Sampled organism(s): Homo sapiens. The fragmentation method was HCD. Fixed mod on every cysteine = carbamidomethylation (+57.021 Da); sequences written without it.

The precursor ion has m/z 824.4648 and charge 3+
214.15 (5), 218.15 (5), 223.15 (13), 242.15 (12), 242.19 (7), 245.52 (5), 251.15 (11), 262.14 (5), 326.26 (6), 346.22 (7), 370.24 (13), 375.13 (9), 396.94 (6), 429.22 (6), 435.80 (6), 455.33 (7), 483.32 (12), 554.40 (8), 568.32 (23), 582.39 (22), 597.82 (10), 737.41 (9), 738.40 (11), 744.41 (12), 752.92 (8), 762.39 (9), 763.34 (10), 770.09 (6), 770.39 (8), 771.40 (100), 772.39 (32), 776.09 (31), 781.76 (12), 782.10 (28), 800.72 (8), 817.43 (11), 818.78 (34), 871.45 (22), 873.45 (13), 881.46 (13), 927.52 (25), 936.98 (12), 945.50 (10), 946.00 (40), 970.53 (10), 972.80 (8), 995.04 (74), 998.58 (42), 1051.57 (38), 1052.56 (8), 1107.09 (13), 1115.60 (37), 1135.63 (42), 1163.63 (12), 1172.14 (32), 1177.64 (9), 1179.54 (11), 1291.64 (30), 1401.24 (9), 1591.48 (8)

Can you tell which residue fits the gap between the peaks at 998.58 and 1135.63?
The gap amounts to 137.05; the matching residue is histidine (H) at residue mass 137.06.

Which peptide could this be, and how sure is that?
1) KLQIVQQEQQLHASNRPALAAK, 0.99

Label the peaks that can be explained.
internal LQ-CO at 214.15; y2 at 218.15; internal LH-CO at 223.15; internal LQ at 242.15; b2 at 242.19; internal LH at 251.15; b3 at 370.24; internal ASNR at 429.22; a4 at 455.33; b4 at 483.32; a5 at 554.40; y11++ at 568.32; b5 at 582.39; b12++ at 737.41; y14-NH3++ at 744.41; y14++ at 752.92; y21+++ at 781.76; y21+++ iso1 at 782.10; y15++ at 817.43; p-NH3+++ at 818.78; y16++ at 881.46; y9 at 927.52; y17-NH3++ at 936.98; y17++ at 945.50; y18++ at 995.04; y10 at 998.58; y19++ at 1051.57; y20-NH3++ at 1107.09; y20++ at 1115.60; y11 at 1135.63; y21-NH3++ at 1163.63; y21++ at 1172.14